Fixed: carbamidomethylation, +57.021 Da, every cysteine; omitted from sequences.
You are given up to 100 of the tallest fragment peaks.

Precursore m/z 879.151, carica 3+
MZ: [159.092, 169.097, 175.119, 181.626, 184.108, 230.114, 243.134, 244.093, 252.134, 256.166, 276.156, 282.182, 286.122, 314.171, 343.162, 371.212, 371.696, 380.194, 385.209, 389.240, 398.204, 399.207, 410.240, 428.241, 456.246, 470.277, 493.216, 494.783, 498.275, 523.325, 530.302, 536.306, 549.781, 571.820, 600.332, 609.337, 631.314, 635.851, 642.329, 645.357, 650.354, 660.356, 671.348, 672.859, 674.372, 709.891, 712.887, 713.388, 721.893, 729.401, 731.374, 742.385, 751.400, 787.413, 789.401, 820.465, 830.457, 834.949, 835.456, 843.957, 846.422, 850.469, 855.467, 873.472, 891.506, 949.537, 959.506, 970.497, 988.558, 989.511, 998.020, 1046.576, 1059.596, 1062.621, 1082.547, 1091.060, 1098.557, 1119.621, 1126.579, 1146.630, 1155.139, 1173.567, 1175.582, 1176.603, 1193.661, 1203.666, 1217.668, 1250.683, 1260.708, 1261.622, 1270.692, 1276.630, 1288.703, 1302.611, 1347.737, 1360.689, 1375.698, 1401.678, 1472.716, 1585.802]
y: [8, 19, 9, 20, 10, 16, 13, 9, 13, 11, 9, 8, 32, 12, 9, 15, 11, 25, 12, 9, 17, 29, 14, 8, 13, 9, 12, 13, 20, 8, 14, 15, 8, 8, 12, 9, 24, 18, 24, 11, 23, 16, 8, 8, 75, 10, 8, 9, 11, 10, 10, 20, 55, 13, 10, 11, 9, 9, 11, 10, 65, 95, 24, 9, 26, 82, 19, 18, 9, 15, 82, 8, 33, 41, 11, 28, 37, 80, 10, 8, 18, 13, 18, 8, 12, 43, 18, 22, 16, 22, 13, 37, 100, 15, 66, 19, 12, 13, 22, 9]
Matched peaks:
y2 +EK: 276.156
y3 +L: 389.240
y4 +F: 536.306
y5 +N: 650.354
y6 +T: 751.400
y7 +V: 850.469
y8 +V: 949.537
y9 +L: 1062.621
y10 +M: 1193.661
y11 +G: 1250.683
y12 +P: 1347.737
y12^2+: 674.372
y13^2+ +A: 709.891
y21^2+: 1119.621
y22^2+ +A: 1155.139
y23^2+ +P: 1203.666
y25^3+ +GT: 855.467
b3 +AGT: 230.114
b5 +PA: 398.204
b12: 1146.630
b13 +A: 1217.668
b13^2+: 609.337
b14 +A: 1288.703
b16^2+ +PG: 721.893
b17^2+ +M: 787.413
b18^2+ +L: 843.957
b5-18: 380.194
b13-18^2+: 600.332
b14-18: 1270.692
b14-18^2+: 635.851
b16-18^2+: 712.887
b18-18^2+: 834.949
a14: 1260.708
precursor-17^3+: 873.472
int. PA: 169.097
int. LE: 243.134
int. APL: 282.182
int. PGM: 286.122
int. PGML: 399.207
int. PGMLV: 498.275
b16-18^2+ isotope: 713.388
b18-18^2+ isotope: 835.456
Proposed peptides:
- AGTPAPLARPDVAAPGMLVVTNFLEK (almost certain, 99%)
Bonds covered: 17 of 25; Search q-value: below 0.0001; Order not shown by the fragments: G2-T3, P6-V12, E25-K26
Likely co-fragmented peptide: AALEAWPALQIAVENGFGGVHTQEK/3 at m/z 879.46, with b3 256.166, b4 385.209, b5 456.246, b6 642.329, y11 1173.567, y12 1302.611, y13 1401.678, y14 1472.716, y15 1585.802

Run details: The origin of the sample is Cricetulus griseus. Sample conditions: strain: CHO-K1GS (non-antibody producing); material: cell pellet; medium: CD FortiCHO with 4 mM L-glutamine; treatment: cycloheximide before harvest; dose: 100 µg/ml for 5 min; time: 96 h (exponential phase). The protease used was trypsin. Setup: Orbitrap Eclipse, HCD.